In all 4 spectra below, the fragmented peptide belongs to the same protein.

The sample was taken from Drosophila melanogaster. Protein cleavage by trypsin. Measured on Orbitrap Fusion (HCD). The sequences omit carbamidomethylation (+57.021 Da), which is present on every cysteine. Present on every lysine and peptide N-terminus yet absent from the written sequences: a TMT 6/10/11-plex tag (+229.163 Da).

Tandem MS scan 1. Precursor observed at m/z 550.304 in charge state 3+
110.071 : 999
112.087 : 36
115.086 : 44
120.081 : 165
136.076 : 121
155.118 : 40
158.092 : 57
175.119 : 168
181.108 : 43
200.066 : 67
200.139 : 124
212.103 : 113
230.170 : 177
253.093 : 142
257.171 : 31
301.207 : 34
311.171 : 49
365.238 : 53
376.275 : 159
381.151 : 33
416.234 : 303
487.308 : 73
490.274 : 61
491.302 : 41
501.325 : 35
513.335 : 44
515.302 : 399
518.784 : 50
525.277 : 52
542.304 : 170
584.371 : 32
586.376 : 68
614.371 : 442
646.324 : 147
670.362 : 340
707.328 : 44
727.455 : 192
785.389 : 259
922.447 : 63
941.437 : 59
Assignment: ADVVLHDGAPNVGR
How sure: very high
Explained peaks: 110.071 is immonium H, 614.371 is b4, 515.302 is b3, 670.362 is y7, 416.234 is b2, 785.389 is y8, 727.455 is b5, 230.170 is tag ion, 542.304 is y5, 175.119 is y1, 253.093 is internal-HD, 212.103 is internal-PN, 487.308 is a3, 586.376 is a4, 922.447 is y9, 490.274 is b7^2, 158.092 is y1-17, 525.277 is y5-17, 518.784 is b8^2, 311.171 is internal-PNV, 112.087 is immonium R-17, 301.207 is b1, 381.151 is internal-HDGA

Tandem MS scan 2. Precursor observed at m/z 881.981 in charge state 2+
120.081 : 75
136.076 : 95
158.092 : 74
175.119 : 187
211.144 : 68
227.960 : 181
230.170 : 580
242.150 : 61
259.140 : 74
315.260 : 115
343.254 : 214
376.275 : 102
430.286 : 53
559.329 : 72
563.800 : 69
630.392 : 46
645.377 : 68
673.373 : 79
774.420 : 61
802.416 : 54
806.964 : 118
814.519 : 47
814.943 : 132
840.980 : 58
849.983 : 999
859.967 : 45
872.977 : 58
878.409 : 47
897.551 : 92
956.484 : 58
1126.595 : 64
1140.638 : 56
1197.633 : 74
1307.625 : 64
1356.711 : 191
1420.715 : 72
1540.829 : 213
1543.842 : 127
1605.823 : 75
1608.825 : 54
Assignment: LSENEM[Oxidation]ALGALLTR
How sure: very high
Explained peaks: 849.983 is precursor-64^2, 230.170 is tag ion, 343.254 is b1, 1356.711 is b11-18, 175.119 is y1, 315.260 is a1, 897.551 is y9-64, 673.373 is b4, 158.092 is y1-17, 1197.633 is b10-64, 259.140 is y2-17, 1420.715 is y13, 559.329 is b3, 645.377 is a4, 1126.595 is b9-64, 242.150 is internal-ALG, 774.420 is a5, 872.977 is precursor-18^2, 956.484 is b7-64, 1140.638 is y11-64, 802.416 is b5, 430.286 is b2, 814.519 is y8, 630.392 is y6

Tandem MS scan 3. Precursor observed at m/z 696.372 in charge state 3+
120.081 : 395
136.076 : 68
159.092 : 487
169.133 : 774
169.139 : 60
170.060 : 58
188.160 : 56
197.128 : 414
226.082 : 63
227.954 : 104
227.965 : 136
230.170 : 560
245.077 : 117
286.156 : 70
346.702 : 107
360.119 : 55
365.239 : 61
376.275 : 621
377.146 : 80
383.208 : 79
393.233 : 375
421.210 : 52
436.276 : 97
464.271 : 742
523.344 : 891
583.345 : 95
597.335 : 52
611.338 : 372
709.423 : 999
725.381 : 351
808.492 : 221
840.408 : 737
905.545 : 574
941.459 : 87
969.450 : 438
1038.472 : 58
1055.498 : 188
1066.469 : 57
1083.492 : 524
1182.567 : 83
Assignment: YAFNDENVPVWFK
How sure: very high
Explained peaks: 709.423 is y3, 523.344 is y2, 169.133 is internal-VP-28, 464.271 is b2, 840.408 is b5, 376.275 is y1, 905.545 is y5, 230.170 is tag ion, 1083.492 is b7, 159.092 is immonium W, 969.450 is b6, 197.128 is internal-VP, 120.081 is immonium F, 393.233 is b1, 611.338 is b3, 725.381 is b4, 808.492 is y4, 1055.498 is a7, 245.077 is internal-DE, 346.702 is y3-17^2, 436.276 is a2, 583.345 is a3, 941.459 is a6, 1182.567 is b8, 377.146 is internal-FND, 383.208 is internal-PVW, 286.156 is internal-VW, 136.076 is immonium Y, 365.239 is a1, 1066.469 is b7-17

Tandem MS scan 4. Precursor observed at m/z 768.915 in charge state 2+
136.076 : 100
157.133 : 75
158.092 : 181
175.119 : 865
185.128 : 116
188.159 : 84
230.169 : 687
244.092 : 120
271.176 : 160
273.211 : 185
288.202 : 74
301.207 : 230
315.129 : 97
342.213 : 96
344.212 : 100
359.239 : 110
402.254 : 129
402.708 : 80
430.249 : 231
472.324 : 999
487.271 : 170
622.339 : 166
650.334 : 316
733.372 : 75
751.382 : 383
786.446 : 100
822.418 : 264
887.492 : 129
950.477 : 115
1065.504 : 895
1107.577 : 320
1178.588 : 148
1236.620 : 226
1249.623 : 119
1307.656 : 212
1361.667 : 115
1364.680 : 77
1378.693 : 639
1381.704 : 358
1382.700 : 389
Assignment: AEGYTAQDIALR
How sure: very high
Explained peaks: 472.324 is y4, 1065.504 is b8, 175.119 is y1, 230.169 is tag ion, 751.382 is b5, 1107.577 is y10, 650.334 is b4, 822.418 is b6, 430.249 is b2, 301.207 is b1, 1236.620 is y11, 273.211 is a1, 158.092 is y1-17, 487.271 is b3, 622.339 is a4, 271.176 is y2-17, 1178.588 is b9, 402.254 is a2, 887.492 is y8, 244.092 is internal-QD, 1249.623 is b10, 185.128 is internal-IA, 950.477 is b7, 359.239 is y3, 786.446 is y7, 136.076 is immonium Y, 315.129 is internal-AQD, 342.213 is y3-17, 157.133 is internal-IA-28, 733.372 is b5-18, 288.202 is y2

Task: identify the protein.
Putative rRNA methyltransferase (dSpb1, Q9VXK5).

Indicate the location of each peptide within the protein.
ADVVLHDGAPNVGR (111-124), AEGYTAQDIALR (241-252), LSENEMALGALLTR (629-642), YAFNDENVPVWFK (658-670).

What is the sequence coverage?
Residue count: 53 covered of 817 total (6%).